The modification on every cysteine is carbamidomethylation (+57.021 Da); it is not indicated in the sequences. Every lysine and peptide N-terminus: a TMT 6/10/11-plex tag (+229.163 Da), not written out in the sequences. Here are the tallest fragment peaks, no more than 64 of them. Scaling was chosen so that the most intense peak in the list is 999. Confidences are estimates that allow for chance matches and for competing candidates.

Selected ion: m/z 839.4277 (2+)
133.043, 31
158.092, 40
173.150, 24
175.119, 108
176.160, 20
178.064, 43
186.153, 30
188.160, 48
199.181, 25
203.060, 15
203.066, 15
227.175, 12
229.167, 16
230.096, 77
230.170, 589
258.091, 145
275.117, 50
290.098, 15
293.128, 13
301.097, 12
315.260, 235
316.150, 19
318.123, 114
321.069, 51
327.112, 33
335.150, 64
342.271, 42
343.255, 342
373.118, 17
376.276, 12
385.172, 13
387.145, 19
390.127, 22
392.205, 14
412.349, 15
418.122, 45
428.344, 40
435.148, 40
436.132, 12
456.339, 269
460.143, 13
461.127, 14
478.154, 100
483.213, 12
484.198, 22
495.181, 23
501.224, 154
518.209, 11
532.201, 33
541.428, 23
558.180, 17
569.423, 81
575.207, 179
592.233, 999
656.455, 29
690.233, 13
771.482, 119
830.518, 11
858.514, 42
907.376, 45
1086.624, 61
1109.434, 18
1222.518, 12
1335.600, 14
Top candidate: ILISDSLDPCCR
Conf.: 99%
Modified residues: only the fixed ones
Molecular formula: C67[13C]4H121N18[15N]O23S2
Mass error: -1.2 ppm
Share of listed intensity explained: 84%
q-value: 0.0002
Residues whose order the peaks leave open: L7-D8
Peak annotations: 175.119: y1, 335.150: y2, 495.181: y3, 592.233: y4, 907.376: y7, 1109.434: y9, 1222.518: y10, 1335.600: y11, 343.255: b1, 456.339: b2, 569.423: b3, 656.455: b4, 771.482: b5, 858.514: b6, 1086.624: b8, 158.092: y1-17, 318.123: y2-17, 478.154: y3-17, 575.207: y4-17, 690.233: y5-17, 315.260: a1, 428.344: a2, 541.428: a3, 830.518: a6, 199.181: int. LI-28, 203.066: int. SD, 227.175: int. LI, 230.096: int. PC-28, 258.091: int. PC, 290.098: int. SDS, 316.150: int. ISD, 321.069: int. CC, 373.118: int. DPC, 418.122: int. PCC, 133.043: immonium C(cam), 230.170: whole tag

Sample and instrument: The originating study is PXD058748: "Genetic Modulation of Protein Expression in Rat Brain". The sample under study is from Rattus norvegicus. Conditions of this sample: material: whole brain. Protease used: trypsin. Measured on Orbitrap Fusion (HCD).